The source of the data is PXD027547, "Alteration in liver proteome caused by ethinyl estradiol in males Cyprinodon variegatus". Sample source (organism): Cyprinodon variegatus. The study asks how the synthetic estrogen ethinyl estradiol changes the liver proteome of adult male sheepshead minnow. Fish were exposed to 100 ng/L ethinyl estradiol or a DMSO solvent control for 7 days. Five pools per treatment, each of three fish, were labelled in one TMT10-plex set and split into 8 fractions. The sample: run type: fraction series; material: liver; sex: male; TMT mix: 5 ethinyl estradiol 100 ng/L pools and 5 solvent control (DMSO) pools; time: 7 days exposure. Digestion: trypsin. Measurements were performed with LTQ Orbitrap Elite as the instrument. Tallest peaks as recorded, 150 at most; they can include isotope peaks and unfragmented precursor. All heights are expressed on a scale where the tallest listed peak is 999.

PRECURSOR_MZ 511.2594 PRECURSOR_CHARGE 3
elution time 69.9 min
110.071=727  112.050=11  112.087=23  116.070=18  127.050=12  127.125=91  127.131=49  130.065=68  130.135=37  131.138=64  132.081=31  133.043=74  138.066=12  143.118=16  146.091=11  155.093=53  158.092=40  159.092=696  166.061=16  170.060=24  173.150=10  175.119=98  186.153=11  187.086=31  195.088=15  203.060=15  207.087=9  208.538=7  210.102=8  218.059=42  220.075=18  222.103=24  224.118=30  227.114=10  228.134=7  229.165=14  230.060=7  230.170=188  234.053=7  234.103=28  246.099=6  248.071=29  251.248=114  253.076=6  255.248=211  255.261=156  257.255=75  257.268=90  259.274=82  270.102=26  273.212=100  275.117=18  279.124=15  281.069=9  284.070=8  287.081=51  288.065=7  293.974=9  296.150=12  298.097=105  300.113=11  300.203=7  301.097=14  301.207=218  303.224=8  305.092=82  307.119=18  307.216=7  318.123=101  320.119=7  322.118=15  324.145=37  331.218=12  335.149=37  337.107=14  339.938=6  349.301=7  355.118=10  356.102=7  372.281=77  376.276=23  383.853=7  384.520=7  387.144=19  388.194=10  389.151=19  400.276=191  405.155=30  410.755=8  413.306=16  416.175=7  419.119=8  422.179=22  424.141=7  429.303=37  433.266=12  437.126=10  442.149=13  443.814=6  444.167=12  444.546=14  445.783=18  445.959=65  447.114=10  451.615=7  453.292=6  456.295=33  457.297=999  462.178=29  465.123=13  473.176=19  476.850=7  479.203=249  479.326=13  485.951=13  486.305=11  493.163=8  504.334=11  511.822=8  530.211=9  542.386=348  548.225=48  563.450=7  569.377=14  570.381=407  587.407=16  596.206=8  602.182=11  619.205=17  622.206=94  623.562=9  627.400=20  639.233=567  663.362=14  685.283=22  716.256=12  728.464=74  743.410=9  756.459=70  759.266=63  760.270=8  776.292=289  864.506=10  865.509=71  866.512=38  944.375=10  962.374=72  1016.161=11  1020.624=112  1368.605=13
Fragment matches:
110.071: imm. H
112.087: imm. R-NH3
127.125: tag reporter
127.131: tag reporter
130.135: tag reporter
131.138: tag reporter
133.043: imm. C(cam)
158.092: y(1)-NH3+
159.092: imm. W
175.119: y(1)+
218.059: int C[Carbamidomethyl]G
220.075: int SC[Carbamidomethyl]-CO
230.060: int SC[Carbamidomethyl]-H2O
230.170: intact tag
248.071: int SC[Carbamidomethyl]
270.102: int HC[Carbamidomethyl]-CO
273.212: a(1)+
287.081: int C[Carbamidomethyl]GS-H2O
296.150: int WH-CO
298.097: int HC[Carbamidomethyl]
301.207: b(1)+
305.092: int C[Carbamidomethyl]GS
318.123: y(2)-NH3+
320.119: y(5)++
324.145: int WH
335.149: y(2)+
355.118: int HC[Carbamidomethyl]G
372.281: a(2)+
400.276: b(2)+
405.155: y(3)-NH3+
422.179: y(3)+
429.303: a(3)+
442.149: int HC[Carbamidomethyl]GS
457.297: b(3)+
462.178: y(4)-NH3+
465.123: int C[Carbamidomethyl]GSC[Carbamidomethyl]
473.176: y(7)-NH3++
479.203: y(4)+
542.386: a(4)+
570.381: b(4)+
622.206: y(5)-NH3+
639.233: y(5)+
728.464: a(5)+
756.459: b(5)+
759.266: y(6)-NH3+
760.270: y(6)-NH3+ 13C
776.292: y(6)+
962.374: y(7)+
ID: [TMT6plex]-AVGIWHC[Carbamidomethyl]GSC[Carbamidomethyl]R 90%
Elemental formula: C62[13C]4H103N20[15N]O17S2
Theoretical neutral mass: 1530.7387 Da
Error: +11.5 ppm
Backbone bonds with an ion: 10 of 10
Species: Cyprinodon variegatus